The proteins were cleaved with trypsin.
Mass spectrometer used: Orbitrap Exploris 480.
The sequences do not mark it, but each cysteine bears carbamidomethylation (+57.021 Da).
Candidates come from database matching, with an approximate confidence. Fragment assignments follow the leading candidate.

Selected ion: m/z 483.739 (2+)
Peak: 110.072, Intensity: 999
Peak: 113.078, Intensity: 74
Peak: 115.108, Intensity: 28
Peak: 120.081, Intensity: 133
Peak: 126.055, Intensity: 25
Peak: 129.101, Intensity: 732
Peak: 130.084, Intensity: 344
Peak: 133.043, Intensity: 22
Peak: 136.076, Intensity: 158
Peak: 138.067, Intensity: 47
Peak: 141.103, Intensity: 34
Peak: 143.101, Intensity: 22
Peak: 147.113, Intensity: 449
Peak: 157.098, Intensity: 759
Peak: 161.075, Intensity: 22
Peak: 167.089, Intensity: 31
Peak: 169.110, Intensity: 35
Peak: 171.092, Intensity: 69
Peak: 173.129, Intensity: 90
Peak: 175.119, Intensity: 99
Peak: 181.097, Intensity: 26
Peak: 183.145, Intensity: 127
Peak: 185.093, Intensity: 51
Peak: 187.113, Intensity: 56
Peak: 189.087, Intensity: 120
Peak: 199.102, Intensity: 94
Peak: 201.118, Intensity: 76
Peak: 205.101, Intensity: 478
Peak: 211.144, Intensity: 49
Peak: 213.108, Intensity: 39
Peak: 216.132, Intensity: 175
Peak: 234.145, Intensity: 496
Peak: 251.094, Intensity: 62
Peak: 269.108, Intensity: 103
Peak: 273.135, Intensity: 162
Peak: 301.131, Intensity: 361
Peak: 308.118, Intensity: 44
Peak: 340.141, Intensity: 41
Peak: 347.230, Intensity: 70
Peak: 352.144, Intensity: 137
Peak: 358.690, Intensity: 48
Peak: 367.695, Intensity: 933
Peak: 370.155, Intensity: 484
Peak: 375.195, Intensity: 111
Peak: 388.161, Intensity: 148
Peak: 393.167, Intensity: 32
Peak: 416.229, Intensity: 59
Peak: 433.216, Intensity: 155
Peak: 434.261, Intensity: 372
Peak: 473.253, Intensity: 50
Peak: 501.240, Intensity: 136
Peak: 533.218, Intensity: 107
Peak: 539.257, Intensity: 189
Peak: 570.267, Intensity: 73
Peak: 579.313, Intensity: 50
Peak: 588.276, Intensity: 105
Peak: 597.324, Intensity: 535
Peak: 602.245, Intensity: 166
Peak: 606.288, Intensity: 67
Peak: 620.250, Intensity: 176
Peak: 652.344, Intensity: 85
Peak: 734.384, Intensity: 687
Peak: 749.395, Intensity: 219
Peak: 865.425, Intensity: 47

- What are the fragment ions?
    110.072 imm H
  129.101 y(1)-H2O
  130.084 y(1)-NH3
  136.076 imm Y
  147.113 y(1)
  205.101 a(2)
  216.132 y(2)-H2O
  234.145 y(2)
  269.108 int(MH)
  273.135 int(HY-CO)
  301.131 int(HY)
  347.230 y(3)
  352.144 b(3)-H2O
  358.690 y(6)-H2O++
  367.695 y(6)++
  370.155 b(3)
  388.161 int(HYS)
  433.216 y(7)++
  434.261 y(4)
  533.218 b(4)
  579.313 y(5)-H2O
  597.324 y(5)
  602.245 b(5)-H2O
  620.250 b(5)
  734.384 y(6)
  865.425 y(7)

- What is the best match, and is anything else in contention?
  - TMHYSISK - 0.99

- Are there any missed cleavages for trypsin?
  There are none.

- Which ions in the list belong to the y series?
  y1, y2, y3, y4, y5, y6 and y7.

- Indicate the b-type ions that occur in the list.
  b3, b4 and b5.